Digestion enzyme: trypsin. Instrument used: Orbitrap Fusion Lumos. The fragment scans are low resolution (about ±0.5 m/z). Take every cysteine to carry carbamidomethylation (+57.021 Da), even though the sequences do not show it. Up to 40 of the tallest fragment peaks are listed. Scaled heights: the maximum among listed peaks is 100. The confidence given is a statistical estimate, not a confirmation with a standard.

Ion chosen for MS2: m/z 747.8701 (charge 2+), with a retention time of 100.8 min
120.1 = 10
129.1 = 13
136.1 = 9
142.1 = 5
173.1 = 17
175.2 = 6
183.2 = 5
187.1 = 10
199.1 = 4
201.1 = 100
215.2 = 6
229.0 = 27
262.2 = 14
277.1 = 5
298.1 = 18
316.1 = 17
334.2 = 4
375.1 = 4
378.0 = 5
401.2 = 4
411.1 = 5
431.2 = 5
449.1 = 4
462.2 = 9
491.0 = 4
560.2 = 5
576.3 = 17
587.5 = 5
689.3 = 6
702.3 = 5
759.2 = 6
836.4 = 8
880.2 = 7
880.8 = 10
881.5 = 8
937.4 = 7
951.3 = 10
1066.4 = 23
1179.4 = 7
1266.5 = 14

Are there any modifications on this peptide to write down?
No modification to report.

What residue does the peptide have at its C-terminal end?
Aspartate, written D.

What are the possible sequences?
DISLDDFINSLKD
ID confidence: very strong, 99%

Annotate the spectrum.
201.1 a2, 229.0 b2, 1066.4 y9, 298.1 b3-18, 316.1 b3, 576.3 y5, 262.2 y2, 1266.5 y11, 951.3 y8, 120.1 imm(F), 462.2 y4, 836.4 y7, 1179.4 y10, 689.3 y6, 411.1 b4-18, 375.1 y3, 401.2 a4

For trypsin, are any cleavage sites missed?
Missed after K12; count 1.

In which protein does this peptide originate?
Uncharacterized protein (SPN3US_0069, G5DEG2), residues 126 to 138.

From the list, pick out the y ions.
y2, y3, y4, y5, y6, y7, y8, y9, y10 and y11.

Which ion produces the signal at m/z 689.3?
m/z 689.3 represents y6, namely the last 6 residues (INSLKD), charge 1+.